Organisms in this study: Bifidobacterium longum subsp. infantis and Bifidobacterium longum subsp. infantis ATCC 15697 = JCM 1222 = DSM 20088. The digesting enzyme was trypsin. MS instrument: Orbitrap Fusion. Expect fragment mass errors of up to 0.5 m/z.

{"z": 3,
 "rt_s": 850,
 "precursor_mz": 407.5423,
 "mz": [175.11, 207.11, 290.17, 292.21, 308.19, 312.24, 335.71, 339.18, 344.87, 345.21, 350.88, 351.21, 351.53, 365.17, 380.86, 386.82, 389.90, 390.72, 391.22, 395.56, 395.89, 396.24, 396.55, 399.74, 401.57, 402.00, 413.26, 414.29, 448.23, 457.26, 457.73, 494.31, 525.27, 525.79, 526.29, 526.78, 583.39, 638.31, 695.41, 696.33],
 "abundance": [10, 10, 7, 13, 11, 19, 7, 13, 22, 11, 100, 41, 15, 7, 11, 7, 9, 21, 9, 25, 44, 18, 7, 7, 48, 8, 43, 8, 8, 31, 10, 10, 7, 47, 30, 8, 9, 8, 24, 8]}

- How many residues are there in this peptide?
  Number of residues: 12.

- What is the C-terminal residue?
  R (arginine).

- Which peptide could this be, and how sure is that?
  1. GLHDAGSGLTHR 0.99

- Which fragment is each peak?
  y10(3+) at 350.88 | p-H2O(3+) at 401.57 | y10(2+) at 525.79 | b9-H2O(2+) at 395.89 | y3 at 413.26 | y9(2+) at 457.26 | b8 at 695.41 | y8-H2O(2+) at 390.72 | y2 at 312.24 | y5(2+) at 292.21 | b8-H2O(2+) at 339.18 | b3 at 308.19 | y3(2+) at 207.11 | b5 at 494.31 | y1 at 175.11 | y5 at 583.39 | y3 13C at 414.29 | y9-H2O(2+) at 448.23 | b8 13C at 696.33 | b7 at 638.31 | b3-H2O at 290.17 | y6(2+) at 335.71 | y8(2+) at 399.74

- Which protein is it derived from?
  Glycerophosphoryl diester phosphodiesterase (Blon_2370, B7GNS0, Bifidobacterium longum), residues 50 to 61.

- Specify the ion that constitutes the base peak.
  Peak m/z 350.88 -> y10(3+): the last 10 residues (HDAGSGLTHR), charge 3+.

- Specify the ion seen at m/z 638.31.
  The ion observed at m/z 638.31 is b7. It represents the first 7 residues (GLHDAGS), charge 1+.

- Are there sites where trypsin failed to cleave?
  Count: 0.